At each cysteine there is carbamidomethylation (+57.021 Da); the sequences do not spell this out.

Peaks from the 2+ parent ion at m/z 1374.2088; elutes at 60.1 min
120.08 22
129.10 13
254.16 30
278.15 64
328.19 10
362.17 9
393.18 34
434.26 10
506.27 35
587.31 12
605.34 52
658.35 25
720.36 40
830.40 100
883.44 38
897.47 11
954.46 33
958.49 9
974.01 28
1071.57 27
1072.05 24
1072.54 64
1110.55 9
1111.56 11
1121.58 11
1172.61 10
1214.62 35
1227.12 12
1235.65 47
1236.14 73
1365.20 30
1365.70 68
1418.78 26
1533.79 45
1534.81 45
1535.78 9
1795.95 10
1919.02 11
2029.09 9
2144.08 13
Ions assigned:
m/z 278.15: y2 +MK
m/z 393.18: y3 +D
m/z 506.27: y4 +L
m/z 605.34: y5 +V
m/z 720.36: y6 +D
m/z 883.44: y7 +Y
m/z 954.46: y8 +A
m/z 1214.62: y10 +FL
m/z 254.16: b2 +RP
m/z 587.31: b4 +WF
m/z 658.35: b5 +A
m/z 830.40: b7 +GD
m/z 958.49: b8 +K
m/z 1071.57: b9 +I
m/z 1172.61: b10 +T
m/z 1418.78: b12 +FV
m/z 1533.79: b13 +D
m/z 897.47: b15^2 +FL
m/z 1072.05: b18^2 +AYD
m/z 1121.58: b19^2 +V
m/z 129.10: y1-18
m/z 2144.08: y19-17
m/z 1072.54: y19-17^2
m/z 1227.12: b21-17^2
m/z 1365.20: p-18^2
m/z 1365.70: p-17^2
m/z 328.19: int(DVL)
m/z 362.17: int(FVD)
m/z 120.08: immonium F
Candidates:
1) RPWFAGDKITFVDFLAYDVLDMK | 0.99
PTMs: none | Elemental formula: C131H191N29O34S | Monoisotopic mass: 2746.3829 Da | Error: +7.3 ppm | Explained intensity: 77% | Source protein: Glutathione S-transferase Mu 5 (GSTM5, P46439) | Organism: Homo sapiens | Order taken from the database: R1-P2, W3-F4, G6-D7, F11-V12, F14-L15, M22-K23

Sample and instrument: Sample origin: Homo sapiens. The peptides result from digestion with trypsin. Fragmentation: HCD.